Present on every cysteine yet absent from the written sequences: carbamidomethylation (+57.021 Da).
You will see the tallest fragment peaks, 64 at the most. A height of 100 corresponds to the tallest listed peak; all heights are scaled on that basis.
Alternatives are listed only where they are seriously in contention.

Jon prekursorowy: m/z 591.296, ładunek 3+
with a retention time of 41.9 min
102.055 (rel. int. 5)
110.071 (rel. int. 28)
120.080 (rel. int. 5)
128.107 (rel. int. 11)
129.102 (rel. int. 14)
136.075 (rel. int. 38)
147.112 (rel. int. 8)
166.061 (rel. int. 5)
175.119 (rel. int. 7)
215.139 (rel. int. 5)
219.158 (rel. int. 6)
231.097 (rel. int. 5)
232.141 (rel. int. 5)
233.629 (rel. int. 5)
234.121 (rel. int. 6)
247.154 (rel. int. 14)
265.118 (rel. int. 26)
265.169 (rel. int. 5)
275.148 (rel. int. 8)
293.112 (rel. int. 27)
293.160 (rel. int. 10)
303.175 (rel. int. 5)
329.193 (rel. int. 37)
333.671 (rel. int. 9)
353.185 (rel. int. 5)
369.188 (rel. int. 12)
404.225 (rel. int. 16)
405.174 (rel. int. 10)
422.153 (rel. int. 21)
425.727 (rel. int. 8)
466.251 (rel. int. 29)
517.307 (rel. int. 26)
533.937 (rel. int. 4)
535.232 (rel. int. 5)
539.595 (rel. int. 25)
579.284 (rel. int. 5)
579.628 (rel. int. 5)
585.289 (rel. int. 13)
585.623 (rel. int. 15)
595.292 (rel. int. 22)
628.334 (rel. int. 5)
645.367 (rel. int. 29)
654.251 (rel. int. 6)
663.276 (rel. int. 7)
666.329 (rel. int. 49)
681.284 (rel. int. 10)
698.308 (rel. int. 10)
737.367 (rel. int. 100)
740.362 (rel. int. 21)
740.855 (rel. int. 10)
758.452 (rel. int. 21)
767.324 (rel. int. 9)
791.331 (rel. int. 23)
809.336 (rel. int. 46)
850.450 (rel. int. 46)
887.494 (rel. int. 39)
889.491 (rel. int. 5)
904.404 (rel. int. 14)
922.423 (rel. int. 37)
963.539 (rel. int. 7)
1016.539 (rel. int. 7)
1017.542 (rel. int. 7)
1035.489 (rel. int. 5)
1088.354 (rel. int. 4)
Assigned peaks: y1 +R = 175.12 | y2 +G = 232.14 | y3 +P = 329.19 | y4 +H = 466.25 | y4²⁺ = 233.63 | y5 +E = 595.29 | y6 +A = 666.33 | y6²⁺ = 333.67 | y7 +A = 737.37 | y7²⁺ = 369.19 | y8 +L = 850.45 | y8²⁺ = 425.73 | y9 +L = 963.54 | y14²⁺ = 740.36 | y15³⁺ +H = 539.60 | b2 +[Acetyl]-LH = 293.16 | b6 = 681.28 | b7 +Q = 809.34 | b7²⁺ = 405.17 | b8 +L = 922.42 | b2-H2O = 275.15 | b6-H2O = 663.28 | b7-H2O = 791.33 | a1 = 128.11 | precursor-H2O³⁺ = 585.29 | precursor-NH3³⁺ = 585.62 | imm E = 102.06 | imm H = 110.07
Interpretation: [Acetyl]-LHSEGDQLLAAEHPGR [almost certain]
Modified residues: acetylation on the N-terminus; Chemical formula: C75H118N24O26; Matched intensity: 59%; Species: Homo sapiens; Precursor neutral mass: 1770.866 Da; Stretches of unproven order: S3-D6

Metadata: The material is from Homo sapiens. Peptides were produced with trypsin as the protease. Fragmentation technique: HCD.